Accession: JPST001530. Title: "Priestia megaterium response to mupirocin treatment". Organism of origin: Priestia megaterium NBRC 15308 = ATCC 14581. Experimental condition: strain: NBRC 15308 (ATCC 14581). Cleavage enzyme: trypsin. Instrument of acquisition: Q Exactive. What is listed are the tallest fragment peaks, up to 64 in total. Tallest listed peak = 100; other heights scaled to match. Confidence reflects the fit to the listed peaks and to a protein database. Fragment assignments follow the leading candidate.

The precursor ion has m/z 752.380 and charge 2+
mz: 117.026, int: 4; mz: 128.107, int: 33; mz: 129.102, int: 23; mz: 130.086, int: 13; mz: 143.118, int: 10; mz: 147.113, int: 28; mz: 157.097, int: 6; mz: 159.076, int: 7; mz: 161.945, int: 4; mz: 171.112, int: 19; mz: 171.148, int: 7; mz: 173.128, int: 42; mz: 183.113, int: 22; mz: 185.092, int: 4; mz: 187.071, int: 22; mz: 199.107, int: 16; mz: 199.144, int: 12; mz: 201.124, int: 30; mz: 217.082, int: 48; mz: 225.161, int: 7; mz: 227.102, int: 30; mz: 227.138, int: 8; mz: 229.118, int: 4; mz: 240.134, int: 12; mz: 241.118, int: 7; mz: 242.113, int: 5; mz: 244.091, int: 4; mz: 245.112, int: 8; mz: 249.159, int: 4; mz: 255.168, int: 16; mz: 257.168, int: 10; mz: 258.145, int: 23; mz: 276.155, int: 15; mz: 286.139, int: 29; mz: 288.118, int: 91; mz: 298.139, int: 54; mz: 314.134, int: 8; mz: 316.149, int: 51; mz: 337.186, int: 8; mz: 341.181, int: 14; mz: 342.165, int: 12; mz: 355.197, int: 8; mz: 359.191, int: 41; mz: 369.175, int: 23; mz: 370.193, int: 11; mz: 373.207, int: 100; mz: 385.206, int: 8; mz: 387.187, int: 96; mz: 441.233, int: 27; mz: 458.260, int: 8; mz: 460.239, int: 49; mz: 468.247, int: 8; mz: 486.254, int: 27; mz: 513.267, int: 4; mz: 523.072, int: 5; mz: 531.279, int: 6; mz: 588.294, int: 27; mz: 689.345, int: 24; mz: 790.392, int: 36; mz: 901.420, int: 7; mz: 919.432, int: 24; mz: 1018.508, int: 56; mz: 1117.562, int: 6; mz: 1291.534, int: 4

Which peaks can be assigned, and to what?
y1 +K	147.113
y2 +E	276.155
y3 +P	373.207
y4 +S	460.239
y5 +A	531.279
y6 +G	588.294
y7 +T	689.345
y8 +T	790.392
y9 +E	919.432
y10 +V	1018.508
y11 +V	1117.562
b2 +VT	201.124
b3 +D	316.149
b4 +A	387.187
b5 +V	486.254
y1-H2O	129.102
y1-NH3	130.086
y2-H2O	258.145
y3-H2O	355.197
y5-H2O	513.267
y9-H2O	901.420
b2-H2O	183.113
b3-H2O	298.139
b4-H2O	369.175
b5-H2O	468.247
a2	173.128
a4	359.191
a5	458.260
int(AV-CO)	143.118
int(SP-CO)	157.097
int(TG)	159.076
int(AV)	171.112
int(VV-CO)	171.148
int(SP)	185.092
int(DA)	187.071
int(PE-CO)	199.107
int(VV)	199.144
int(TD)	217.082
int(PE)	227.102
int(VE)	229.118
int(DAV)	286.139
int(TDA)	288.118
int(SPE)	314.134
int(DAVV)	385.206

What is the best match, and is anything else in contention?
VTDAVVETTGASPEK (99%)

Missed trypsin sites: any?
No, none.

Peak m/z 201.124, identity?
The annotation at m/z 201.124 is b2, which stands for the first 2 residues (VT), charge 1+.

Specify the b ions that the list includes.
b2, b3, b4 and b5.